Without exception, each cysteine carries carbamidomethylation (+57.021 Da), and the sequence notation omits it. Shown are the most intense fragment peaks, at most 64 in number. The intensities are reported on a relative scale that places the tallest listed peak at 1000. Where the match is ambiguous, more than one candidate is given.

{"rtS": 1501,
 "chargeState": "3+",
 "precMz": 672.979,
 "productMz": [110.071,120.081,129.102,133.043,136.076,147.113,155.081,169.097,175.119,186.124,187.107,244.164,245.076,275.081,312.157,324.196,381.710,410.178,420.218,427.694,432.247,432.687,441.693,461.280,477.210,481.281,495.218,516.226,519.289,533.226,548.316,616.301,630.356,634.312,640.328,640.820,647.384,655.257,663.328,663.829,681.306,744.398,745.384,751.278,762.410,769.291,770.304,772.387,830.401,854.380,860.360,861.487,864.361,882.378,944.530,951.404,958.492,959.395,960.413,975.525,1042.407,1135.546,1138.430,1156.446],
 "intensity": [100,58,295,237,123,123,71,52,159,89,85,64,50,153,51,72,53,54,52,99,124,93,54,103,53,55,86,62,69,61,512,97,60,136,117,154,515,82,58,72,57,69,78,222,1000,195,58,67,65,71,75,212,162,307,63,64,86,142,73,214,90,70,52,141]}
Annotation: 147.113 = y1 +K, 461.280 = y4 +ARS, 548.316 = y5 +S, 647.384 = y6 +V, 324.196 = y6(2+), 762.410 = y7 +D, 381.710 = y7(2+), 861.487 = y8 +V, 975.525 = y9 +N, 1135.546 = y10 +C, 830.401 = y14(2+), 245.076 = b2 +ED, 495.218 = b4 +LH, 655.257 = b5 +C, 769.291 = b6 +N, 882.378 = b7 +L, 441.693 = b7(2+), 1042.407 = b8 +C, 1156.446 = b9 +N, 129.102 = y1-H2O, 630.356 = y6-NH3, 744.398 = y7-H2O, 745.384 = y7-NH3, 958.492 = y9-NH3, 616.301 = y11-NH3(2+), 477.210 = b4-H2O, 751.278 = b6-H2O, 864.361 = b7-H2O, 432.687 = b7-H2O(2+), 1138.430 = b9-H2O, 770.304 = b13-NH3(2+), 854.380 = a7, 169.097 = VS-H2O internal, 187.107 = VS internal, 275.081 = CN internal, 110.071 = immonium H, 133.043 = immonium C(cam)
Sequence: EDLHCNLCNVDVSARSK (confident)
Modifications: only the fixed ones
Elemental formula: C80H133N27O30S2
Cleavages seen: 13 of 16
Neutral mass: 2015.915 Da

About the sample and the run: Sample conditions: run type: standard. Ions fragmented via HCD. Sample: chemically synthesised peptides.